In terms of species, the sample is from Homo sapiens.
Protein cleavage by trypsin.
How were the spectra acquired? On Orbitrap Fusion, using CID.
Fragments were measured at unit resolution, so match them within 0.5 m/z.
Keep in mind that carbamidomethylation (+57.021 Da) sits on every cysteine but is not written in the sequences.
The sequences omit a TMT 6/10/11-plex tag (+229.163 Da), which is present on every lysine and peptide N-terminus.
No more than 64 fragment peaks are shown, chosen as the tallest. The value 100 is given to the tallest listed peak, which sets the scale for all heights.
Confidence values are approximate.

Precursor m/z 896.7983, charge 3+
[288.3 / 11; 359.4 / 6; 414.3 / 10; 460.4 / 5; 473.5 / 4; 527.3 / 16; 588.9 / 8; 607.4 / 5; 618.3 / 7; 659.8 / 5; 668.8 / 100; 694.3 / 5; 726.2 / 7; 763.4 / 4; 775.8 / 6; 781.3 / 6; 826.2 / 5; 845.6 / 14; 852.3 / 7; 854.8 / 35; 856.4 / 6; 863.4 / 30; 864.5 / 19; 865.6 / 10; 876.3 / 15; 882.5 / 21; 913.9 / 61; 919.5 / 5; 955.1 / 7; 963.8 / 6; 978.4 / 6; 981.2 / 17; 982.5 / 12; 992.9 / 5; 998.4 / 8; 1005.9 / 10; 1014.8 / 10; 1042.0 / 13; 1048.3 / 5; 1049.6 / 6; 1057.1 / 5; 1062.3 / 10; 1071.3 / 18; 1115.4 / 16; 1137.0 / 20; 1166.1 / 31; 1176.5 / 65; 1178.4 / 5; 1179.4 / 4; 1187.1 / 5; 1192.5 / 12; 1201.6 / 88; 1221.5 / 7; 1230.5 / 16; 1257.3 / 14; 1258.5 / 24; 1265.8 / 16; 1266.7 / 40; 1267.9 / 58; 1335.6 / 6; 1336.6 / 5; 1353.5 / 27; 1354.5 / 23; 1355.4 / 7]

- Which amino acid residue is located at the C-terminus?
  Arginine, symbol R.

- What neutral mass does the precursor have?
  2687.373 Da; that is (m/z − 1.00728) times 3.

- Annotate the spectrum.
  - y2, 288.3
- y7, 863.4
- y8, 978.4
- y13^2, 854.8
- y17^2, 1042.0
- y18^2, 1115.4
- y19^2, 1166.1
- b4, 694.3
- b5, 781.3
- b6, 852.3
- b7, 981.2
- b11, 1353.5
- b13^2, 913.9
- b14^2, 963.8
- b15^2, 1014.8
- b16^2, 1071.3
- b17^2, 1137.0
- b18^2, 1201.6
- b5-H2O, 763.4
- y9^2 or b11-H2O^2, 668.8
- b15-NH3^2 or b15-H2O^2, 1005.9
- b16-H2O^2 or b16-NH3^2, 1062.3
- b18-NH3^2 or b18-H2O^2, 1192.5
- y7 isotope, 864.5
- b11 isotope, 1354.5

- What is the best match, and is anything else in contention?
  ETFSSAEGTVDKDTTIMELR (prob. 99%)

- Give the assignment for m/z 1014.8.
  m/z: 1014.8 | Ion: b15^2 | Description: the first 15 residues (ETFSSAEGTVDKDTT), charge 2+

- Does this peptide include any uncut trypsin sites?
  1: after K12.

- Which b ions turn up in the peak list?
  b4, b5, b6, b7, b11, b13, b14, b15, b16, b17 and b18.

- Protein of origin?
  Transcriptional regulator ATRX (ATRX, P46100), residues 886 to 905.